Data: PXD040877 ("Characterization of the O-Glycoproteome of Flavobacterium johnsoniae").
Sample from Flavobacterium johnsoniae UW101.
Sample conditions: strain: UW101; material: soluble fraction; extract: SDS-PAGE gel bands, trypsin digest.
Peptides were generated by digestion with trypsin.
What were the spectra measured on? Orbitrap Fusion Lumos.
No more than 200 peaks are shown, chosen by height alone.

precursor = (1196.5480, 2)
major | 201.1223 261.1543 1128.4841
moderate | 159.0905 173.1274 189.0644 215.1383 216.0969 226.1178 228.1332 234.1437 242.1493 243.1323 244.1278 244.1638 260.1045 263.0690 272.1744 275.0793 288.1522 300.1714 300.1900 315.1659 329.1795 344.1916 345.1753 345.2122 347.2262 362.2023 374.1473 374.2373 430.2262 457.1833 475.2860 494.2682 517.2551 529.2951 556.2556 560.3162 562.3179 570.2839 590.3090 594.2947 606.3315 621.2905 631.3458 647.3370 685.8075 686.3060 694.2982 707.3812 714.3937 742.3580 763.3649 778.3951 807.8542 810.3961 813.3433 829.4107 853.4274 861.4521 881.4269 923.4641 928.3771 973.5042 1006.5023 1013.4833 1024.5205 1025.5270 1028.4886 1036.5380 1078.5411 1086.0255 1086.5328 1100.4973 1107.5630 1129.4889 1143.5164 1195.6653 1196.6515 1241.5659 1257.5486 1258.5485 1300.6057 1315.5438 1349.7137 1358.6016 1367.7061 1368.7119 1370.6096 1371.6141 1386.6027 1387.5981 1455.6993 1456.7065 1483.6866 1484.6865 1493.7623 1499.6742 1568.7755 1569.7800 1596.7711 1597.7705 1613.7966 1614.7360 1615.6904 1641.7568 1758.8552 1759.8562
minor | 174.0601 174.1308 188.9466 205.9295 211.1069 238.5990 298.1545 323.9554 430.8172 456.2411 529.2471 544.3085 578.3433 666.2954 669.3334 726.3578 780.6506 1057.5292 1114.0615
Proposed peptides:
1. TVVC(cam)NIGHFDNEIDM(ox)AWLNK | confident, 99%
Modifications: carbamidomethylation on C4 and oxidation on M15 | Molecular formula: C104H158N28O33S2 | Error: -7.2 ppm | Bond coverage: 13 of 19 | From protein: Adenosylhomocysteinase (ahcY, A5FJK3) | Position in protein: 300-319
Assigned peaks: 261.1543: y2 +NK, 374.2373: y3 +L, 560.3162: y4 +W, 631.3458: y5 +A, 778.3951: y6 +M(ox), 1006.5023: y8 +ID, 201.1223: b2 +TV, 300.1900: b3 +V, 881.4269: b8, 1028.4886: b9 +F, 1143.5164: b10 +D, 1257.5486: b11 +N, 1386.6027: b12 +E, 1499.6742: b13 +I, 1614.7360: b14 +D, 807.8542: b14^2, 244.1278: y2-NH3, 714.3937: y6-CH4SO, 829.4107: y7-CH4SO, 1300.6057: y11-CH4SO, 1641.7568: y14-CH4SO, 556.2556: b5-H2O, 669.3334: b6-H2O, 726.3578: b7-H2O, 173.1274: a2, 853.4274: a8, 1358.6016: a12, 374.1473: internal VC(cam)N, 457.1833: internal GHFD, 159.0905: imm. W, 174.1308: a2+i, 1258.5485: b11+i, 1387.5981: b12+i